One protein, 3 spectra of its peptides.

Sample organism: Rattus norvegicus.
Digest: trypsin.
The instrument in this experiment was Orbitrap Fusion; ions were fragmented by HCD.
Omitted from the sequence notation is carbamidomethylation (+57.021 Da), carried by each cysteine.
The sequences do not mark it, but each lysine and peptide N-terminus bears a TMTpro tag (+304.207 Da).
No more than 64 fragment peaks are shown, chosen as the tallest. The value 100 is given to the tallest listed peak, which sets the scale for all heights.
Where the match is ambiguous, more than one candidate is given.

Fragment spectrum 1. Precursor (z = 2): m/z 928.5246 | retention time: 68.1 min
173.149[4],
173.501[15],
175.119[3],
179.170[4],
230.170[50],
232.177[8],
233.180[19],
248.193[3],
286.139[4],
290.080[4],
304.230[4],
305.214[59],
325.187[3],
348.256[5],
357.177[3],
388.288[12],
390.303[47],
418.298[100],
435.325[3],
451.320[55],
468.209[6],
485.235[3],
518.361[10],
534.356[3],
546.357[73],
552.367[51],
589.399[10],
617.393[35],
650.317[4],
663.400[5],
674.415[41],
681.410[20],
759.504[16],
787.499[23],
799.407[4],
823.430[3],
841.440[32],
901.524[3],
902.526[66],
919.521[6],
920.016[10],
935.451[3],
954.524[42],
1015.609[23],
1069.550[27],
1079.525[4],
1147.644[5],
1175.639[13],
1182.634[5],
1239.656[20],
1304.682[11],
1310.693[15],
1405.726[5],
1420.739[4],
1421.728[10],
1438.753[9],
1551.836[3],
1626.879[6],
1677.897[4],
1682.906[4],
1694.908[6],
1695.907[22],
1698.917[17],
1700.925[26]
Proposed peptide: LQAGIDLCETK 0.99
Peak annotations:
286.139	int GID
290.080	int CE
305.214	tag ion
357.177	int AGID
390.303	a1
418.298	b1
451.320	y1
518.361	a2
534.356	y2-H2O
546.357	b2
552.367	y2
589.399	a3
617.393	b3
663.400	y3-H2O
674.415	b4
681.410	y3
759.504	a5
787.499	b5
823.430	y4-H2O
841.440	y4
902.526	b6
919.521	prec-H2O++
920.016	prec-NH3++
954.524	y5
1015.609	b7
1069.550	y6
1147.644	a8
1175.639	b8
1182.634	y7
1239.656	y8
1304.682	b9
1310.693	y9
1405.726	b10
1420.739	y10-H2O
1421.728	y10-NH3
1438.753	y10

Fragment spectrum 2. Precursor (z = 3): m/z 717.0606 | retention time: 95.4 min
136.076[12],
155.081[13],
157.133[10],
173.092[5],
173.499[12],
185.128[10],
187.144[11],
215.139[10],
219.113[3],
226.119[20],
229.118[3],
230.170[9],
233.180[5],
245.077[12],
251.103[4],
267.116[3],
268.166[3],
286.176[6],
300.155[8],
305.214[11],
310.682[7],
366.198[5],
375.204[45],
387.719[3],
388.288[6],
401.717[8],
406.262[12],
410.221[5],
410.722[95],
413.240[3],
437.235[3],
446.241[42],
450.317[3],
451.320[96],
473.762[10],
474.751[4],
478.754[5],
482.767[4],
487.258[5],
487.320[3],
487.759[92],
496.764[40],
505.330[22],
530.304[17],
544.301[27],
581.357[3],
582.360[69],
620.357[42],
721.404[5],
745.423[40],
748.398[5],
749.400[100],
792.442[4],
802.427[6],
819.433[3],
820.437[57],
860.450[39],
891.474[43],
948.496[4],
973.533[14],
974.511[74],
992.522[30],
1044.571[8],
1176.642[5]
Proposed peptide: TVDEAATLALDYMK 0.99
Peak annotations:
136.076	imm Y
155.081	int AT-H2O
157.133	int LA-CO
173.092	int AT
185.128	int LA
187.144	int TL-CO
215.139	int TL
229.118	int LD
245.077	int DE
268.166	int ATL-H2O
286.176	int ATL
300.155	int ALD
305.214	tag ion
406.262	b1
413.240	int LALD
451.320	y1
478.754	y5-NH3++
487.320	b2-H2O
505.330	b2
582.360	y2
620.357	b3
721.404	a4
745.423	y3
749.400	b4
792.442	a5
802.427	b5-H2O
820.437	b5
860.450	y4
891.474	b6
973.533	y5
974.511	b7-H2O
992.522	b7
1044.571	y6
1176.642	b9

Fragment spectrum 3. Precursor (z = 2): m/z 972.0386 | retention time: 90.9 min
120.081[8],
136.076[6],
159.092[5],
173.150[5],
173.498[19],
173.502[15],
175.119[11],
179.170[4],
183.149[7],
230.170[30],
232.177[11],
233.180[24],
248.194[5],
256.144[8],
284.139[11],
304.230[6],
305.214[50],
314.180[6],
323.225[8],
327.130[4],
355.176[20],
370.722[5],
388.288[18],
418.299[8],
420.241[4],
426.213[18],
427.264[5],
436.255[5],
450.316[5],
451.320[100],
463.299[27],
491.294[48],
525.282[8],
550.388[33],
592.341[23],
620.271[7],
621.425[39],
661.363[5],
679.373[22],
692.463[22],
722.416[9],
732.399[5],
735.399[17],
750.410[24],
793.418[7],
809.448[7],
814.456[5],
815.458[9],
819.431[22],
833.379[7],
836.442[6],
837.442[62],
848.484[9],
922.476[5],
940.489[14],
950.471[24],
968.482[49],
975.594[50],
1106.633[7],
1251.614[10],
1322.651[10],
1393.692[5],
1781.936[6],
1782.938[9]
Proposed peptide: WTSASMPWAAVK 0.99
Peak annotations:
159.092	imm W
256.144	int PW-CO
284.139	int PW
305.214	tag ion
355.176	int PWA
426.213	int PWAA
451.320	y1
463.299	a1
491.294	b1
525.282	int PWAAV
550.388	y2
592.341	b2
621.425	y3
661.363	b3-H2O
679.373	b3
692.463	y4
722.416	a4
732.399	b4-H2O
750.410	b4
809.448	a5
819.431	b5-H2O
837.442	b5
940.489	a6
950.471	b6-H2O
968.482	b6
975.594	y6
1106.633	y7
1251.614	b8
1322.651	b9
1393.692	b10

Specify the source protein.
Isoaspartyl peptidase/L-asparaginase (Asrgl1, Q8VI04).

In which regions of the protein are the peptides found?
TVDEAATLALDYMK (266-279), WTSASMPWAAVK (301-312), LQAGIDLCETK (316-326).

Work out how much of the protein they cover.
37 of 333 residues; coverage 11%.